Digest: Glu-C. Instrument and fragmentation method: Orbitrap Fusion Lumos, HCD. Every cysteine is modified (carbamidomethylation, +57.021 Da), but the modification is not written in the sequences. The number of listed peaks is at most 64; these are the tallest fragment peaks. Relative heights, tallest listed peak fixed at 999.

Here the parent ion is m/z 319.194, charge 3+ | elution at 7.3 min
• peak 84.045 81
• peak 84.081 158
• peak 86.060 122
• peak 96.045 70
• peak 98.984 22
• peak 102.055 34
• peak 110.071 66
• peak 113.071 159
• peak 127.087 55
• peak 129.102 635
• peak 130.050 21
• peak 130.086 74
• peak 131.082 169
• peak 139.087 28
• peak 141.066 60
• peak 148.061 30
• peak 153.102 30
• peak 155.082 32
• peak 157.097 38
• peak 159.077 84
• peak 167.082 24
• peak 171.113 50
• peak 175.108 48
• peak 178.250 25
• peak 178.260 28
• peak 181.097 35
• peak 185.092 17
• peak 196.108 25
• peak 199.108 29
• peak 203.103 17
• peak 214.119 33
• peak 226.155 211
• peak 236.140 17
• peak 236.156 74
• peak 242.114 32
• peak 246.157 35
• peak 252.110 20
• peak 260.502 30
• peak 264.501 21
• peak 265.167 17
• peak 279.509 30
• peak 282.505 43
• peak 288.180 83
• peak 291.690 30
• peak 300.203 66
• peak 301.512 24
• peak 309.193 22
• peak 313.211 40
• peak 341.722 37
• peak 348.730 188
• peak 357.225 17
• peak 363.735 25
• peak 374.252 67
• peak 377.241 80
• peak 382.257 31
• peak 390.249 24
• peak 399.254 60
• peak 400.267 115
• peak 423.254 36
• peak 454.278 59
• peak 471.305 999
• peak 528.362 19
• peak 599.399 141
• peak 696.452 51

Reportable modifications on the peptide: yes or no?
Nope.

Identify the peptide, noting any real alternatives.
GTTPKPKRA
Assignment confidence: 0.99

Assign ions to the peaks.
84.081 imm(K-NH3), 131.082 a2, 141.066 b2-H2O, 159.077 b2, 171.113 int(TP-CO), 175.108 int(TT-CO), 181.097 int(TP-H2O), 185.092 int(TT-H2O), 199.108 int(TP), 203.103 int(TT), 226.155 int(PK), 236.156 y4++, 242.114 b3-H2O, 246.157 y2, 291.690 y5-NH3++, 300.203 y5++, 348.730 y6++, 357.225 y3-NH3, 374.252 y3, 382.257 int(PKR), 390.249 y7-H2O++, 399.254 y7++, 454.278 y4-NH3, 471.305 y4, 599.399 y5, 696.452 y6

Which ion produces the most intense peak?
The signal at m/z 471.305 is annotated y4: the last 4 residues (PKRA), charge 1+.